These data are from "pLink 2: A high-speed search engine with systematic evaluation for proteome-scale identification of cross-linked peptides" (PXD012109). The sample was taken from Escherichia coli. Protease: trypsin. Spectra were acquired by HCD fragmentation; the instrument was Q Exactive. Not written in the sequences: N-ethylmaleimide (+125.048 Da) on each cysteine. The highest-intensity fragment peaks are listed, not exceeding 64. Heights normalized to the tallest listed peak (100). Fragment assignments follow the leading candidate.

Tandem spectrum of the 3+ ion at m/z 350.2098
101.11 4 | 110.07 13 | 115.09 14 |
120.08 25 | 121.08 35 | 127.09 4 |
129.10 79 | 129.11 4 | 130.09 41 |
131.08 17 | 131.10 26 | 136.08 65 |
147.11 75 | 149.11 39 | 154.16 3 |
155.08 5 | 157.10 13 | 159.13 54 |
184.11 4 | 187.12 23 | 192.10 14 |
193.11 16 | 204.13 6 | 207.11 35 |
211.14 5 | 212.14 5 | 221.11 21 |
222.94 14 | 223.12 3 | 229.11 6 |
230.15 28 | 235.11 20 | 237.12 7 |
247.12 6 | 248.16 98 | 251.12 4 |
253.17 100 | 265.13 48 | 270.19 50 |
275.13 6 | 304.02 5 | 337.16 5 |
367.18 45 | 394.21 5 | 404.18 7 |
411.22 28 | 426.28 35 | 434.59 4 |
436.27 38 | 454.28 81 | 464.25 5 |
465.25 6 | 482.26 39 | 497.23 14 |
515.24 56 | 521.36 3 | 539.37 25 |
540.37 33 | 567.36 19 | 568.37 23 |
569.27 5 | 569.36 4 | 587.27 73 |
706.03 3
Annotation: 147.11: y1; 248.16: y2; 411.22: y3; 482.26: y4; 270.19: b2; 454.28: b4; 567.36: b5; 129.10: y1-H2O; 130.09: y1-NH3; 230.15: y2-H2O; 464.25: y4-H2O; 253.17: b2-NH3; 127.09: b2-NH3(2+); 436.27: b4-H2O; 426.28: a4; 539.37: a5; 207.11: AY-CO internal; 235.11: AY internal; 101.11: K immonium; 129.11: R immonium; 136.08: Y immonium
Candidate sequences:
- LRPSIAYTK	0.99
Theoretical neutral mass: 1047.6077 Da
Mass error: -0.1 ppm
Intensity explained: 55%
Backbone bonds with an ion: 6 of 8
Peptide ends: one end was not made by the enzyme
Residues the ladder does not order: L1-R2, P3-S4